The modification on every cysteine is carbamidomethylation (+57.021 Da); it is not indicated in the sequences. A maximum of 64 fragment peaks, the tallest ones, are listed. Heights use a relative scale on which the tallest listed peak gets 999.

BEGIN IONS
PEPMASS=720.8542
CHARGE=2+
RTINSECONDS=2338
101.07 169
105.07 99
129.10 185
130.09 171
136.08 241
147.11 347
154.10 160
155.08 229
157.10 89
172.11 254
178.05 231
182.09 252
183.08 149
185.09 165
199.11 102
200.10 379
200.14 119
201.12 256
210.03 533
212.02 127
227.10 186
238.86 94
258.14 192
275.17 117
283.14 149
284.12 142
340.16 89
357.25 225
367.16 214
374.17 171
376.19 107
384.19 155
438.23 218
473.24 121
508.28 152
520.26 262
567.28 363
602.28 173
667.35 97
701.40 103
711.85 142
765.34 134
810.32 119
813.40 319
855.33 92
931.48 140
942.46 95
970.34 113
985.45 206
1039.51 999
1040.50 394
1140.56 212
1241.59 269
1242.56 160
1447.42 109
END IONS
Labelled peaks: y1 = 147.11, y2 = 275.17, y3 = 438.23, y4 = 567.28, y6 = 813.40, y7 = 942.46, y8 = 1039.51, y8++ = 520.26, y9 = 1140.56, y10 = 1241.59, b2 = 200.10, y1-H2O = 129.10, y1-NH3 = 130.09, y2-NH3 = 258.14, b2-H2O = 182.09, b2-NH3 = 183.08, b3-H2O = 283.14, b3-NH3 = 284.12, b4-H2O = 384.19, b9-H2O = 985.45, a1 = 101.07, a2 = 172.11, prec-H2O++ = 711.85, internal TP = 199.11, internal PE = 227.10, internal PEF = 374.17, internal EFV = 376.19, internal PEFV = 473.24, internal PEFVE = 602.28, internal PEFVEY = 765.34, immonium Y = 136.08
Suggested sequence: QATTPEFVEYQK (prob. 99%)
Mods: none
Calculated monoisotopic mass: 1439.6933 Da
Explained intensity: 63%
Bond coverage: 9 of 11
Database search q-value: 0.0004
Neutral mass: 1439.694 Da
Order not fixed by the main ion series: Q1-A2, F7-V8

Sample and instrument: enzyme=trypsin. For these measurements the instrument was Q Exactive and fragmentation was done by HCD.